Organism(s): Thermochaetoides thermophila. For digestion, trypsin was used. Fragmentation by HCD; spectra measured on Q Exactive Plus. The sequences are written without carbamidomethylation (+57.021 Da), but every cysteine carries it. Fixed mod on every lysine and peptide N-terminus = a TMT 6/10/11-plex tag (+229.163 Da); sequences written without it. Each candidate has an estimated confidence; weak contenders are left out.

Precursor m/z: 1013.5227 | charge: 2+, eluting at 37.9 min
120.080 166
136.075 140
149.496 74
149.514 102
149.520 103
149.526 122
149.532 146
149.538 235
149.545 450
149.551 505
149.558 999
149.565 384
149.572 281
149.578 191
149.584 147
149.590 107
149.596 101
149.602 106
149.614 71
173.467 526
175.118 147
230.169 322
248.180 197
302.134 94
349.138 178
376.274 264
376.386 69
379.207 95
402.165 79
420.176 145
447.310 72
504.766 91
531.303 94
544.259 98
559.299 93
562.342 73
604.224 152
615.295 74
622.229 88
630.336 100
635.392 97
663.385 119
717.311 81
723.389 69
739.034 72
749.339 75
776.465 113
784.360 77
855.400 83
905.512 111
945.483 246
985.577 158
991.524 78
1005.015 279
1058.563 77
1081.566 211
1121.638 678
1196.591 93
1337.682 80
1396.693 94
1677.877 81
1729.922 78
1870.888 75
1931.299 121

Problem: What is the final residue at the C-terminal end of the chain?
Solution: The residue is arginine (R).

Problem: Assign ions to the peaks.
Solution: 175.118: y1+ +R | 379.207: y3+ +GF | 784.360: y6+ +EFE | 855.400: y7+ +A | 1081.566: y9+ +LI | 1196.591: y10+ +D | 1396.693: y12+ +TV | 559.299: b3+ +SNQ | 630.336: b4+ +A | 945.483: b7+ +TVD | 1058.563: b8+ +L | 531.303: a3+ | 1005.015: parent-NH3++ | 120.080: imm. F | 230.169: whole tag

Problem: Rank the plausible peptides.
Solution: SNQATVDLIAEFEGFR
Estimated confidence: secure